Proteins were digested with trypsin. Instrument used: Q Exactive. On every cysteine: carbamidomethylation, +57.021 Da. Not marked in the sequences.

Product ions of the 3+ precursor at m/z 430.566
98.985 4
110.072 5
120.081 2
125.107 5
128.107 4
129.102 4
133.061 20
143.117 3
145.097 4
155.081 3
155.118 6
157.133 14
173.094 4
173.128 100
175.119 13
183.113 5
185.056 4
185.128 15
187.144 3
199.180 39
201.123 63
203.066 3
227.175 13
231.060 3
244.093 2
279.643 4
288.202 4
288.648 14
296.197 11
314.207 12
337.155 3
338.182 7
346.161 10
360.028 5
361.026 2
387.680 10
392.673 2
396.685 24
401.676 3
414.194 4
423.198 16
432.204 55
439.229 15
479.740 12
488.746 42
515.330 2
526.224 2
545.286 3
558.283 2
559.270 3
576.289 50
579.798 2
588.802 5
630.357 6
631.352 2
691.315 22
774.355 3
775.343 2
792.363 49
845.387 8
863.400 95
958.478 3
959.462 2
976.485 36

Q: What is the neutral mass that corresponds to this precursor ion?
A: 1288.676 Da, calculated as (m/z − 1.00728) × 3.

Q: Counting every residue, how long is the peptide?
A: It contains 11 residues.

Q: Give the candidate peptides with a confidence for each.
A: LSIIATDHTYR, probability 99%

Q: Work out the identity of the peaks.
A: 110.072 immonium H | 145.097 int(AT-CO) | 155.081 int(AT-H2O) | 157.133 int(IA-CO) | 173.094 int(AT) | 173.128 a2+ | 175.119 y1+ | 183.113 b2-H2O+ | 185.128 int(IA) | 199.180 int(II-CO) | 201.123 b2+ | 227.175 int(II) | 279.643 y4-H2O++ | 288.648 y4++ | 296.197 b3-H2O+ | 314.207 b3+ | 337.155 y5-H2O++ | 338.182 y2+ | 346.161 y5++ | 387.680 y6-H2O++ | 396.685 y6++ | 423.198 y7-H2O++ | 432.204 y7++ | 439.229 y3+ | 479.740 y8-H2O++ | 488.746 y8++ | 545.286 y9++ | 576.289 y4+ | 579.798 y10-H2O++ | 588.802 y10++ | 691.315 y5+ | 774.355 y6-H2O+ | 775.343 y6-NH3+ | 792.363 y6+ | 845.387 y7-H2O+ | 863.400 y7+ | 958.478 y8-H2O+ | 959.462 y8-NH3+ | 976.485 y8+

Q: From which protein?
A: Collagen alpha-1(VI) chain (COL6A1, P12109), residues 200 to 210.